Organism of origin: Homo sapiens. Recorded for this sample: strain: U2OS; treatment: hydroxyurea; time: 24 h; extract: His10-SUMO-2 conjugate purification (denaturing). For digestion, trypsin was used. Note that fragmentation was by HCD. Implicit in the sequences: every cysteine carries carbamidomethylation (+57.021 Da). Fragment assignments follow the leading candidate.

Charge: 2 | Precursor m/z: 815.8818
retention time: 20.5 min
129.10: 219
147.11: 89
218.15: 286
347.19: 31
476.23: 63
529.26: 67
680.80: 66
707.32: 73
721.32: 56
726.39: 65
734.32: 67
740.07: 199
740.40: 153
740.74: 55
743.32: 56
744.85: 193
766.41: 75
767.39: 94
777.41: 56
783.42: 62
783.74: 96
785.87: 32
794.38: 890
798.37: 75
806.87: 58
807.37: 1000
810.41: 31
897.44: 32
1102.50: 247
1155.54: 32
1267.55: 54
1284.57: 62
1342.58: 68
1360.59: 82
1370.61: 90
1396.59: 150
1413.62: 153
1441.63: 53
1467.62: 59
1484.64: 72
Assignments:
ion	m/z
parent-NH3++	807.37
y2	218.15
y9	1102.50
y1-H2O	129.10
y12++	744.85
b11	1413.62
b11-NH3	1396.59
y1	147.11
y11	1360.59
b11++	707.32
b12	1484.64
y11-H2O	1342.58
b4	529.26
y6	734.32
y11++	680.80
y4	476.23
b10	1284.57
b12-NH3	1467.62
parent-H2O++	806.87
b10-NH3	1267.55
b7	897.44
b9	1155.54
y3	347.19
Suggested sequence: (+43.01)-VKEEPRDEEEEAK - confident
Mods: carbamylation on the N-terminus | Theoretical neutral mass: 1629.7482 Da | Precursor error: +0.5 ppm | Backbone bonds with an ion: 8 of 12 | Measured neutral mass: 1629.749 Da | Order not fixed by the main ion series: P5-D7